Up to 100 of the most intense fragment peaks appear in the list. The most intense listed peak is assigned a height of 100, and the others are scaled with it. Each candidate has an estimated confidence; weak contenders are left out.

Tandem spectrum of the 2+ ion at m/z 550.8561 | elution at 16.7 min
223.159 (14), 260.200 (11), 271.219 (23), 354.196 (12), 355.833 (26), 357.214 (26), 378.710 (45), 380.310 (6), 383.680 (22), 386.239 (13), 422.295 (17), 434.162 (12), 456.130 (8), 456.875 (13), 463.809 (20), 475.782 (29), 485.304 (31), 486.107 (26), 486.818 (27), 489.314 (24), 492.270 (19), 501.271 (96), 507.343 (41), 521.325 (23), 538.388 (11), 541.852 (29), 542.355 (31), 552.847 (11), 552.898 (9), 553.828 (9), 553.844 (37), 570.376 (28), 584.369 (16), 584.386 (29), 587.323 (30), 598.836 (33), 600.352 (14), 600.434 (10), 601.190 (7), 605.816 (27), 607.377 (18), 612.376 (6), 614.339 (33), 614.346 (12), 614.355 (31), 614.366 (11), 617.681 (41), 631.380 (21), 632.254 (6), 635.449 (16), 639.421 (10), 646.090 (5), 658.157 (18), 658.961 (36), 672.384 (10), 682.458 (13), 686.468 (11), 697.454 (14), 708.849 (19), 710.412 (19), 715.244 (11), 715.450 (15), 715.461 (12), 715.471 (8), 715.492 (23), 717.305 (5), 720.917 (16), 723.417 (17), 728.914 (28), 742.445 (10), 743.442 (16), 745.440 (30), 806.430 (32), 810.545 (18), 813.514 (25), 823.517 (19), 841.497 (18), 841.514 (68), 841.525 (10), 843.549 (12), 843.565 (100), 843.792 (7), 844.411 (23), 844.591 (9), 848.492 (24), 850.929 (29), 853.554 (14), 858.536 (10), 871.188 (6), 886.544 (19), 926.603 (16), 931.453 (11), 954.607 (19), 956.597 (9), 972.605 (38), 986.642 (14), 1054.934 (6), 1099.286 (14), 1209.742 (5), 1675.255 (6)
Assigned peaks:
ion	m/z
y2 +LK	260.200
y5 +LKV	600.434
y6 +D	715.471
y7 +K	843.565
y7^2+	422.295
y9^2+ +GI	507.343
b4	386.239
b5 +D	501.271
b6 +L	614.355
b7 +K	742.445
b8 +V	841.514
b9 +L	954.607
y6-H2O	697.454
b8-H2O	823.517
a9	926.603
precursor-H2O^2+	541.852
internal-IKD	357.214
precursor-H2O^2+ isotope	542.355
Call: SGIKDLKVLK - very strong, 99%
Mods: none | Theoretical neutral mass: 1099.6965 Da | Intensity explained: 27% | Bond coverage: 8 of 9 | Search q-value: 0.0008 | From protein: Uricase (Uox, P25688) | Protein's organism: Mus musculus | Precursor neutral mass: 1099.698 Da | Order not shown by the fragments: G2-I3

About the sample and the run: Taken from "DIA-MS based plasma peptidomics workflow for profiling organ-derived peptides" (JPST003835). Taxon: Mus musculus. Experimental condition: material: liver; extract: endogenous peptide extract. Was there a digestion step? No, the peptides were measured without protease treatment. The experiment used timsTOF HT as its mass spectrometer.